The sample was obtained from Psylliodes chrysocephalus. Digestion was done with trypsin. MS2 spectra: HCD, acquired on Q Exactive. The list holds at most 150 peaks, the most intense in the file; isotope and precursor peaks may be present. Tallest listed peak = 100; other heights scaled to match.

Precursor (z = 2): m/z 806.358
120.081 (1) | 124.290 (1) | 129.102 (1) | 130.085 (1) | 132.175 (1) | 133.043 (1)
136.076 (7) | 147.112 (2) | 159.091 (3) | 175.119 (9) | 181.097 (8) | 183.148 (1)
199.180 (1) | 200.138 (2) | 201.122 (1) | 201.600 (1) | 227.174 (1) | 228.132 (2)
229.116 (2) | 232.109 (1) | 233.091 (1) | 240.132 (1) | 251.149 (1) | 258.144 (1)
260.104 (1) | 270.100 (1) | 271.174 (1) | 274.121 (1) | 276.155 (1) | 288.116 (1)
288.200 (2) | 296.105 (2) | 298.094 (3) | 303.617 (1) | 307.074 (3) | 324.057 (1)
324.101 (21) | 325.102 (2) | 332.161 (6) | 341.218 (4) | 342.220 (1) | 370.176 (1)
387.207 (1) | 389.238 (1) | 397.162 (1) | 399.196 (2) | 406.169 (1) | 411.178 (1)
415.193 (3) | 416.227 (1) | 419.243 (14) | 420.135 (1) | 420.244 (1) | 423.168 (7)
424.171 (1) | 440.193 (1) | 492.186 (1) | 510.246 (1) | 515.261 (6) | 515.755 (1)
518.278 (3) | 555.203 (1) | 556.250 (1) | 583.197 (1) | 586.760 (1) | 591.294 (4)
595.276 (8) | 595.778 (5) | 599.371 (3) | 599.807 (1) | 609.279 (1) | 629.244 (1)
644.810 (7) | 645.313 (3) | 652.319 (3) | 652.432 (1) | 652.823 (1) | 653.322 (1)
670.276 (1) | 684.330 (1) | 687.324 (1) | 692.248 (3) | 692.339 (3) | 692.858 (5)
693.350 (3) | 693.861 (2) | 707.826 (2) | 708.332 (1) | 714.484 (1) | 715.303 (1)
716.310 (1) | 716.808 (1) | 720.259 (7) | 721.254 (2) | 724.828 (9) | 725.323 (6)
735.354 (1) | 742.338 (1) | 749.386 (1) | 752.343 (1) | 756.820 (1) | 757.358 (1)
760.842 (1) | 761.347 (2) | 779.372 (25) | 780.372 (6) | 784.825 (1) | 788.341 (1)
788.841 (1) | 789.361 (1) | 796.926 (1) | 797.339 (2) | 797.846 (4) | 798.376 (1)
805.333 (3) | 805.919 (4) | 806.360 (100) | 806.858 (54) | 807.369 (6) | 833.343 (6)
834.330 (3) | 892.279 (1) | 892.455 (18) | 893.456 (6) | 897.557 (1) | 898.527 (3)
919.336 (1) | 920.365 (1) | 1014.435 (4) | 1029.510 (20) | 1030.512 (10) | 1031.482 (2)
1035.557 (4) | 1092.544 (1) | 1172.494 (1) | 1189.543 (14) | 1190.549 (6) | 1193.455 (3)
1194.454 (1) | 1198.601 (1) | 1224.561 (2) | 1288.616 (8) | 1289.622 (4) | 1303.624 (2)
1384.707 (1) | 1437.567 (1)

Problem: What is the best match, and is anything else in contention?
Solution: YC[Carbamidomethyl]VC[Carbamidomethyl]HLSTGDMLR
Reliability: near certain, 99%

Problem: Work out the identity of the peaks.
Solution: 175.12 (y1) | 288.20 (y2) | 419.24 (y3) | 591.29 (y5) | 692.34 (y6) | 779.37 (y7) | 892.46 (y8) | 1029.51 (y9) | 515.26 (y9++) | 1189.54 (y10) | 595.28 (y10++) | 1288.62 (y11) | 644.81 (y11++) | 724.83 (y12++) | 324.10 (b2) | 423.17 (b3) | 583.20 (b4) | 720.26 (b5) | 833.34 (b6) | 271.17 (y2-NH3) | 586.76 (y10-NH3++) | 716.31 (y12-NH3++) | 296.11 (a2) | 555.20 (a4) | 797.85 (parent-NH3++) | 806.36 (parent++) | 201.12 (internal LS) | 232.11 (internal C[Carbamidomethyl]V-CO) | 251.15 (internal HL) | 260.10 (internal C[Carbamidomethyl]V) | 397.16 (internal VC[Carbamidomethyl]H) | 411.18 (internal C[Carbamidomethyl]HL) | 420.14 (internal C[Carbamidomethyl]VC[Carbamidomethyl]) | 510.25 (internal VC[Carbamidomethyl]HL) | 133.04 (immonium C(cam)) | 136.08 (immonium Y) | 325.10 (b2 13C) | 420.24 (y3 13C) | 424.17 (b3 13C) | 595.78 (y10++ 13C) | 645.31 (y11++ 13C) | 716.81 (y12-NH3++ 13C) | 725.32 (y12++ 13C) | 780.37 (y7 13C) | 806.86 (parent++ 13C) | 893.46 (y8 13C) | 1030.51 (y9 13C) | 1190.55 (y10 13C) | 1289.62 (y11 13C)
Probably mixed in: VEWYHNGQPILEK (2+), giving 147.11 (y1) | 229.12 (b2) | 276.16 (y2) | 389.24 (y3) | 1014.44 (b8) | 1035.56 (y9) | 1384.71 (y11)